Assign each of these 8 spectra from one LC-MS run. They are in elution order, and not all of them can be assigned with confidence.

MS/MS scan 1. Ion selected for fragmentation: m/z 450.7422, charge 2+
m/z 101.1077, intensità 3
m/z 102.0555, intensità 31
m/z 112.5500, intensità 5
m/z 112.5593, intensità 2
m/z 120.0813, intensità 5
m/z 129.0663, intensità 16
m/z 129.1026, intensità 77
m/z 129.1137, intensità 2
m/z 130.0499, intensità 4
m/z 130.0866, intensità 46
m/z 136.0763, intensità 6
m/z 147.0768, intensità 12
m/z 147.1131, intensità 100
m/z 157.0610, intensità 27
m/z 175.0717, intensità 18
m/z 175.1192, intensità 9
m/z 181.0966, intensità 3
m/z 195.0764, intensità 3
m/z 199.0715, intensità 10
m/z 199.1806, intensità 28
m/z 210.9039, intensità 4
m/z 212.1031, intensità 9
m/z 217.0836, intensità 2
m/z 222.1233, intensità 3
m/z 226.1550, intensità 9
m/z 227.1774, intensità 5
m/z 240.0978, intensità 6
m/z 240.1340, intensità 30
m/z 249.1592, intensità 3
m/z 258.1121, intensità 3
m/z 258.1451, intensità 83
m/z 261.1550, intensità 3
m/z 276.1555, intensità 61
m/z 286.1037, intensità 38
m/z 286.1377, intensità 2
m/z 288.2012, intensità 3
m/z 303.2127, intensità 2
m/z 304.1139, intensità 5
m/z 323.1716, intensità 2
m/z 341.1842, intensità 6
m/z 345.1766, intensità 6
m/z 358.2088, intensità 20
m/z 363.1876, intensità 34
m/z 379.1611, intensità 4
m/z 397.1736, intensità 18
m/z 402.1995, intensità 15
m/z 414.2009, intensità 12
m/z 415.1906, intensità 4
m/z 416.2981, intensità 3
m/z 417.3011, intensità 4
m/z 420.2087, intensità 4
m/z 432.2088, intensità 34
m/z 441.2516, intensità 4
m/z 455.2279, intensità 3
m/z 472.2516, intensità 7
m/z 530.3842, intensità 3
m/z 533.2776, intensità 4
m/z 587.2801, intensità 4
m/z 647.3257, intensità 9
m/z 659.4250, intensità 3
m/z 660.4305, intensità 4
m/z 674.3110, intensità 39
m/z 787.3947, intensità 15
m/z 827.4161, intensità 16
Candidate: ILSDNPNK
Confidence: 99%
Assignments:
| m/z | ion |
|---|---|
| 147.1131 | y1 |
| 129.1026 | y1-H2O |
| 130.0866 | y1-NH3 |
| 674.3110 | y6 |
| 199.1806 | a2 |
| 358.2088 | y3 |
| 787.3947 | y7 |
| 472.2516 | y4 |
| 341.1842 | y3-NH3 |
| 227.1774 | b2 |
| 587.2801 | y5 |
| 101.1077 | imm. K |
| 455.2279 | y4-NH3 |
| 261.1550 | y2 |

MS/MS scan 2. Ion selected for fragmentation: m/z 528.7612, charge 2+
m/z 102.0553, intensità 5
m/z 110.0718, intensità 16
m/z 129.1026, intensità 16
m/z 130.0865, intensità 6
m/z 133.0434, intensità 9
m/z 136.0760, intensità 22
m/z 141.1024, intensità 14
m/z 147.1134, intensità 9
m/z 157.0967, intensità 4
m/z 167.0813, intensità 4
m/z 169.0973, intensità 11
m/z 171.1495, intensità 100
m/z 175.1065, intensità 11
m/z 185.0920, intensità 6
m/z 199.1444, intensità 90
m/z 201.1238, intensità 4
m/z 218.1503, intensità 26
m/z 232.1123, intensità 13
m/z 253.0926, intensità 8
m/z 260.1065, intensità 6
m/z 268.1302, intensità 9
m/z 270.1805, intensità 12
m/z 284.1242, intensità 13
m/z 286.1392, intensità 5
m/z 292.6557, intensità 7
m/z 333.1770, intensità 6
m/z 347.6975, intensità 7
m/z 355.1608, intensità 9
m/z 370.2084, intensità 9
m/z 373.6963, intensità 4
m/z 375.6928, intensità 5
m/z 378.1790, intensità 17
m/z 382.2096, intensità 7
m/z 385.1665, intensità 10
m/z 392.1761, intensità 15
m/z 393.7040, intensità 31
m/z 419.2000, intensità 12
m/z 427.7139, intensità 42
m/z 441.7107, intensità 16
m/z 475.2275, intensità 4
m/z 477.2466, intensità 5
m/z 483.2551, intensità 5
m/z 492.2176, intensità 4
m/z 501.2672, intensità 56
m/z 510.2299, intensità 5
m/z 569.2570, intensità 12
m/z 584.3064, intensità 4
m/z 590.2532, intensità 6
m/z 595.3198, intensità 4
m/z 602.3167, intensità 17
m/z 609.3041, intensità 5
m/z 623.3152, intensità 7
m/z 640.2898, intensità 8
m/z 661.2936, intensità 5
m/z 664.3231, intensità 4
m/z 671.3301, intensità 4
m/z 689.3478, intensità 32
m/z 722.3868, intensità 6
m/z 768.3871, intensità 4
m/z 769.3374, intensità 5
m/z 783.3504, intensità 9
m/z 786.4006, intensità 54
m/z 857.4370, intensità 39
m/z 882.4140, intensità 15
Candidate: HDKEIC(cam)VVG
Confidence: 70%
Assignments:
| m/z | ion |
|---|---|
| 110.0718 | imm. H |
| 441.7107 | b7++ |
| 882.4140 | b7 |
| 392.1761 | b6++ |
| 175.1065 | y2 |
| 783.3504 | b6 |
| 133.0434 | imm. C(cam) |
| 253.0926 | b2 |
| 623.3152 | b5 |
| 510.2299 | b4 |
| 102.0553 | imm. E |
| 157.0967 | y2-H2O |
| 492.2176 | b4-H2O |
| 595.3198 | a5 |
Likely co-fragmented peptide: VVAPSTPADAK [z=2] - y1 147.1134, b2 199.1444, y2 218.1503, b3 270.1805, y3 333.1770, y5 501.2672, y6 602.3167, y7 689.3478, y8 786.4006, y9 857.4370

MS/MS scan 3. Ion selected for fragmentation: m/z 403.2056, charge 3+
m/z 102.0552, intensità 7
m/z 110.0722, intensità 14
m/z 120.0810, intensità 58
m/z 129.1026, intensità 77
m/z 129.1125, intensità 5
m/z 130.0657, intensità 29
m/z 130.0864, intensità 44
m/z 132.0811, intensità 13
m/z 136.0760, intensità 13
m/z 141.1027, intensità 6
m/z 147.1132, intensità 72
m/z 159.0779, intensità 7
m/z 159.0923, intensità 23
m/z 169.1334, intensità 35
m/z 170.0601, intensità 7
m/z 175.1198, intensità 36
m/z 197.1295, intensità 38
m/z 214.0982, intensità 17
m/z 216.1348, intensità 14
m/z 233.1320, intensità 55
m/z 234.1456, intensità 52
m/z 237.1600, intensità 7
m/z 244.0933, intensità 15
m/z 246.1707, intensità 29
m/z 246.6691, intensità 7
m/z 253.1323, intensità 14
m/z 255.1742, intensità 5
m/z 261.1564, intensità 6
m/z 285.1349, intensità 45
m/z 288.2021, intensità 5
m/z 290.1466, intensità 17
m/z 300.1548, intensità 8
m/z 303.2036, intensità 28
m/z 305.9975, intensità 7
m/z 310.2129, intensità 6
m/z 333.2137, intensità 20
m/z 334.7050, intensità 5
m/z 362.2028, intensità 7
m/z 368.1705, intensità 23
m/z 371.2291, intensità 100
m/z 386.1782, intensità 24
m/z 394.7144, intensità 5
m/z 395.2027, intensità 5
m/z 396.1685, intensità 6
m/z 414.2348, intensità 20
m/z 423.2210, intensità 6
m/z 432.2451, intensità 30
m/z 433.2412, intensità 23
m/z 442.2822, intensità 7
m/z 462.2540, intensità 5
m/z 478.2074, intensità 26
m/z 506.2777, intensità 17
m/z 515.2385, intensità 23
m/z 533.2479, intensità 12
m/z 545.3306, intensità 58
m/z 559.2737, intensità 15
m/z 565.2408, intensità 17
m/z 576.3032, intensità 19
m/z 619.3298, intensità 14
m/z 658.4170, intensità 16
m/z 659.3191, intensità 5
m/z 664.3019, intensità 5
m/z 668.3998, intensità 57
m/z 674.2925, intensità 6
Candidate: FHTFVNEVSK
Confidence: 90%
Assignments:
| m/z | ion |
|---|---|
| 129.1026 | y1-H2O |
| 147.1132 | y1 |
| 120.0810 | imm. F |
| 234.1456 | y2 |
| 285.1349 | b2 |
| 130.0864 | y1-NH3 |
| 386.1782 | b3 |
| 515.2385 | b4-H2O |
| 368.1705 | b3-H2O |
| 333.2137 | y3 |
| 576.3032 | y5 |
| 559.2737 | y5-NH3 |
| 110.0722 | imm. H |
| 216.1348 | y2-H2O |
| 533.2479 | b4 |
| 102.0552 | imm. E |
| 462.2540 | y4 |

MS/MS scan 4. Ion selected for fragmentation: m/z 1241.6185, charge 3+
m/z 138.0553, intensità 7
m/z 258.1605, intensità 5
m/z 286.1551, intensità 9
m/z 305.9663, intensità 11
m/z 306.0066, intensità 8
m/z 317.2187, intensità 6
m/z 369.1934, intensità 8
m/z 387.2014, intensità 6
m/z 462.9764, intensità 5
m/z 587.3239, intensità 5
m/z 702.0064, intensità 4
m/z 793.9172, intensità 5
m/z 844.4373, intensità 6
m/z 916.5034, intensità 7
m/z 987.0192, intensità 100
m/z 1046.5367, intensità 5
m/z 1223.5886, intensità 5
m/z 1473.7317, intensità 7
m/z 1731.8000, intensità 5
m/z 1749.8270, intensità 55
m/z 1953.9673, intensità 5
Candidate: no peptide assigned

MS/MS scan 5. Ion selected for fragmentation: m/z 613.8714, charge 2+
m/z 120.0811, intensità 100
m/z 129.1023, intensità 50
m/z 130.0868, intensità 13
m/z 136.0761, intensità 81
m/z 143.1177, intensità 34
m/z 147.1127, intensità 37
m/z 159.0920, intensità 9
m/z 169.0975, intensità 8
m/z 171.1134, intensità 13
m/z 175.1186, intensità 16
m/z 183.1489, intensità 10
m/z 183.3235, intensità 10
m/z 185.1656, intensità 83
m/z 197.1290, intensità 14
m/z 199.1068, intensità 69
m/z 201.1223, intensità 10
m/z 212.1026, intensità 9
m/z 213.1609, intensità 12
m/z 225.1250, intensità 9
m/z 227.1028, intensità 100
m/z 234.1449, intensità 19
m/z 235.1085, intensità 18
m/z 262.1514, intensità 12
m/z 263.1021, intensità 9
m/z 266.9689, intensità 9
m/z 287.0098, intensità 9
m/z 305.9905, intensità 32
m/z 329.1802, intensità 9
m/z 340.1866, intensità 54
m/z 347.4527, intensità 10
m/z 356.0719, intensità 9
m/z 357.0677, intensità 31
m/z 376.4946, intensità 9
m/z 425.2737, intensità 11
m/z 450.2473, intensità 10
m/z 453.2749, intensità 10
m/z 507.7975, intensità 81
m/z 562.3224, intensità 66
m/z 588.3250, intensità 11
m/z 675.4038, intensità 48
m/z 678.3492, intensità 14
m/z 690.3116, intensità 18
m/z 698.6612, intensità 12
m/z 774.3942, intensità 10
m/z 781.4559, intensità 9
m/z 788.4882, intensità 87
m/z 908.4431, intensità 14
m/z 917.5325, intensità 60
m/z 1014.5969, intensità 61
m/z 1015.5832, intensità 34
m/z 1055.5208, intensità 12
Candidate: not identified

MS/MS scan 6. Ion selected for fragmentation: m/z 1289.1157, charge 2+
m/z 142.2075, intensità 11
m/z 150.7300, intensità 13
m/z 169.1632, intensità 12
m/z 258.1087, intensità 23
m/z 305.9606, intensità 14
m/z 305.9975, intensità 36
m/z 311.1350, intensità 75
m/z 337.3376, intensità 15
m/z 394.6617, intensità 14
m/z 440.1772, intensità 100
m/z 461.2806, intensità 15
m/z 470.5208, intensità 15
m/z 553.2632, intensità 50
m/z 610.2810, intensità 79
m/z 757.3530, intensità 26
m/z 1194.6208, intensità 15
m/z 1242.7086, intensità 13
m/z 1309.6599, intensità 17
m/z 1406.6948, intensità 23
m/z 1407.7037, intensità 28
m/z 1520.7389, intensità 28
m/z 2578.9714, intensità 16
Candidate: not identified

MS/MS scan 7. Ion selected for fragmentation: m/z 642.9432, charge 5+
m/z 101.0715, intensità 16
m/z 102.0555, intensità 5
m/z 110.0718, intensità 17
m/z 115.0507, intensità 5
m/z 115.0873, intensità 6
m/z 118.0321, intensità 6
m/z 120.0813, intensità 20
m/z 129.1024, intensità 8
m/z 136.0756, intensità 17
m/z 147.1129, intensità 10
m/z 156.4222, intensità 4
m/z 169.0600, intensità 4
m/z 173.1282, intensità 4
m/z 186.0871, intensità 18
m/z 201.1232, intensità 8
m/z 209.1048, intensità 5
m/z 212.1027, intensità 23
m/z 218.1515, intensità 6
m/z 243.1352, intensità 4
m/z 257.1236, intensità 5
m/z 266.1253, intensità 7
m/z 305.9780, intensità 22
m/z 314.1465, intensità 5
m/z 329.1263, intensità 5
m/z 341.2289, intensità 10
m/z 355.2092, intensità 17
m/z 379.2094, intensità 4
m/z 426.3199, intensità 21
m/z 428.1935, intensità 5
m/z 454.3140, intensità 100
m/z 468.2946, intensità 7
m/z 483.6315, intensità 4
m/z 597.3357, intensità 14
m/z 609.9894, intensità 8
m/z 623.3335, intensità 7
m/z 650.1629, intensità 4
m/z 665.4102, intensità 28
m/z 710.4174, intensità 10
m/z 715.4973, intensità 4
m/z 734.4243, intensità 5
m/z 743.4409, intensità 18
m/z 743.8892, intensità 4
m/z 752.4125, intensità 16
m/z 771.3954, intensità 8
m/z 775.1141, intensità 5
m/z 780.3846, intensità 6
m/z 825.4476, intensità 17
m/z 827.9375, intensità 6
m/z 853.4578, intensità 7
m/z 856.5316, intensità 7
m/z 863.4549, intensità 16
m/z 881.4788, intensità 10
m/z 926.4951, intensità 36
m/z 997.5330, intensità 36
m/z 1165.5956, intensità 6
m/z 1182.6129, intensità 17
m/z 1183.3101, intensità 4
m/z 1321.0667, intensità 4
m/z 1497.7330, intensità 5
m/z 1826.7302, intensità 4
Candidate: none found
Part of the spectrum fits: RLALPNSEIMIHQPLGGAQGQATDIEIHAK [z=5] - y1 147.1129, y2 218.1515, b3 341.2289, y3 355.2092, b4 454.3140, y4 468.2946, y5 597.3357, b6 665.4102, y6 710.4174, y7 825.4476, b8 881.4788, y8 926.4951, y9 997.5330, y11 1182.6129

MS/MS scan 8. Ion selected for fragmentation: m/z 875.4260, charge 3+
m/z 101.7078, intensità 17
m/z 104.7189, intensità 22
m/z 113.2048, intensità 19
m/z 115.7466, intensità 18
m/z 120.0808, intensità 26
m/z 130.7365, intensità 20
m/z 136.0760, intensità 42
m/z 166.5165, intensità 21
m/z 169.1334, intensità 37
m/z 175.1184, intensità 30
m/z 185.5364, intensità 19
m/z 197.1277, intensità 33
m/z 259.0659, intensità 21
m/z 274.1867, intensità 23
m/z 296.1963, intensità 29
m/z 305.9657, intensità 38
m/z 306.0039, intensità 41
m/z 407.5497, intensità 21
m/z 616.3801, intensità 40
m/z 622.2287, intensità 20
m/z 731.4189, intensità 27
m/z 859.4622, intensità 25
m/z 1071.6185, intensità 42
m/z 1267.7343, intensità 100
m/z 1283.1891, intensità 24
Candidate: unassigned

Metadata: The origin of the sample is Clostridioides difficile 630. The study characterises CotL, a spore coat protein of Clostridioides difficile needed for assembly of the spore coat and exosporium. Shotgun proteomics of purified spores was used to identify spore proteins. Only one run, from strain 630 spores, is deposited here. Spore protein pellets in 8 M urea/100 mM NH4HCO3, sonicated, reduced (TCEP), alkylated (iodoacetamide), digested with Lys-C then trypsin, C18 desalted; nLC-1000 coupled to Q Exactive HF, DDA. The sample: strain: 630; material: spores; extract: total spore proteins, urea 8 M. Digestion: trypsin. The mass spectrometer used was Q Exactive HF, with HCD as the fragmentation method.